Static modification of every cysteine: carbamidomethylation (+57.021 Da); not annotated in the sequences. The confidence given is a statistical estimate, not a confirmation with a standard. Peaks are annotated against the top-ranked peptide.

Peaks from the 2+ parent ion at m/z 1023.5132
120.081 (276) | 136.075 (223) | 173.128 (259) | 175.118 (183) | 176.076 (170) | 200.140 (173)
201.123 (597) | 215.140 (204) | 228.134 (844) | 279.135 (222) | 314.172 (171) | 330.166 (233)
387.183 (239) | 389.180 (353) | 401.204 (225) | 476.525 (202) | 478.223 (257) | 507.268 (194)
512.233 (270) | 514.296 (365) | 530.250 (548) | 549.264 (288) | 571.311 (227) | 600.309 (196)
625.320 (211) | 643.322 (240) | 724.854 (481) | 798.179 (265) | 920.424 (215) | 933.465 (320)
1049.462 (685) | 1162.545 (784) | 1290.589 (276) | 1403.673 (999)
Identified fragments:
173.128 a2
175.118 y1
201.123 b2
314.172 LEA internal
330.166 b3
401.204 b4
478.223 y4
512.233 b5-H2O
530.250 b5
549.264 y5
625.320 b6-H2O
643.322 b6
920.424 y8
1049.462 y9
1162.545 y10
1290.589 y11
1403.673 y12
Candidates, best first:
  SLEAEILQLQ[Deamidated]EELASSER (confidence 99%)
Modifications: deamidation on Q10
Precursor mass error: -2.2 ppm
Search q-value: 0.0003
From protein: Myosin-10 (Myh10, Q61879)
Residues: 1684-1701
Species: Mus musculus
Precursor neutral mass: 2045.012 Da
Order not fixed by the main ion series: S1-L2, E11-L13, S15-E17

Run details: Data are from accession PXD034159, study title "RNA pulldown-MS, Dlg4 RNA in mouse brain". Sample organism: Mus musculus. Sample conditions: material: brain lysate; extract: RNA pulldown eluate (biotin elution). The proteins underwent trypsin digestion. Acquisition was done on Q Exactive HF.